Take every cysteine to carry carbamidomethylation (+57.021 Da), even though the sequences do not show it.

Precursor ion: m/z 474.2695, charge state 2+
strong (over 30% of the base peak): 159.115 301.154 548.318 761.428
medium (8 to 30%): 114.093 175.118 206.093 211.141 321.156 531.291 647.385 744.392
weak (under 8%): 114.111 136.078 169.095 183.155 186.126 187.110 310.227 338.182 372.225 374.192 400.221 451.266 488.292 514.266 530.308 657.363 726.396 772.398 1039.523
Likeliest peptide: SVNVPLYR
Match probability: 0.99
Competing matches: nothing close
Mods: none
Theoretical neutral mass: 946.5236 Da
Bonds covered: 6 of 7
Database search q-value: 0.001
Peptide ends: one end was not made by the enzyme
What each peak is: 175.118 = y1, 338.182 = y2, 451.266 = y3, 548.318 = y4, 647.385 = y5, 761.428 = y6, 187.110 = b2, 301.154 = b3, 400.221 = b4, 321.156 = y2-NH3, 530.308 = y4-H2O, 531.291 = y4-NH3, 169.095 = b2-H2O, 159.115 = a2, 372.225 = a4, 136.078 = immonium Y

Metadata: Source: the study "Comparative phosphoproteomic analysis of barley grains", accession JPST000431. The sample: organism: Hordeum vulgare; material: seed embryo; extract: phosphopeptide enrichment (HAMMOC). The enzyme used for digestion was trypsin. Mass spectrometer: TripleTOF 5600.